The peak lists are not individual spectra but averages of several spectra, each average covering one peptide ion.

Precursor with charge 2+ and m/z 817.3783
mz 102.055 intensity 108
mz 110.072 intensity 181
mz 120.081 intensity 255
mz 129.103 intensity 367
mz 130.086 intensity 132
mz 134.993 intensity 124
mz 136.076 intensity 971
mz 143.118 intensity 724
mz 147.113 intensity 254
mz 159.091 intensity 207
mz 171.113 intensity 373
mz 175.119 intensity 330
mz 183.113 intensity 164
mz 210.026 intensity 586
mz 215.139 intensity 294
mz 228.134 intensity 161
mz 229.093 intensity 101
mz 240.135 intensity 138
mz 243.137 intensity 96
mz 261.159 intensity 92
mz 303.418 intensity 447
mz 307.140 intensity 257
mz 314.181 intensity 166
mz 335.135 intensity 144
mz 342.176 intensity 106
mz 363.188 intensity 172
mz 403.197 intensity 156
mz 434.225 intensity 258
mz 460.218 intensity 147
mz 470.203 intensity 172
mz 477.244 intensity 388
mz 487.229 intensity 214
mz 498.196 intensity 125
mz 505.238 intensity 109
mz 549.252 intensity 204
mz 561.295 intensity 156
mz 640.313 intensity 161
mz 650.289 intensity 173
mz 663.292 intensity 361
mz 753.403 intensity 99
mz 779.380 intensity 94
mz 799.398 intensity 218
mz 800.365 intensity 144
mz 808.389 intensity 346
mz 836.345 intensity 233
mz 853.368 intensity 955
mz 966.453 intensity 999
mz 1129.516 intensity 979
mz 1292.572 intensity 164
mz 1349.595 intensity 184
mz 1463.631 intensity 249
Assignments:
- 147.113: y(1) +K
- 363.188: y(3) +TD
- 434.225: y(4) +A
- 549.252: y(5) +D
- 663.292: y(6) +N
- 853.368: y(7) +W(kyn)
- 966.453: y(8) +L
- 1129.516: y(9) +Y
- 1292.572: y(10) +Y
- 1349.595: y(11) +G
- 1463.631: y(13) +GG
- 171.113: b(2) +GL
- 228.134: b(3) +G
- 342.176: b(5) +GG
- 505.238: b(6) +Y
- 129.103: y(1)-H2O
- 130.086: y(1)-NH3
- 836.345: y(7)-NH3
- 487.229: b(6)-H2O
- 650.289: b(7)-H2O
- 143.118: a(2)
- 314.181: a(5)
- 477.244: a(6)
- 335.135: int. GGGY
- 136.076: imm Y
- 159.091: imm W
Sequence: GLGGGYYLW(kyn)NDATDK - 0.99
Formula: C73H104N18O25 | Matched intensity: 65% | Protein match: MltA-interacting protein (mipA, P0A908) | Species: Escherichia coli | Order taken from the database: G1-L2, T13-D14

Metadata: Taxon: Escherichia coli. Fragmentation was done with HCD.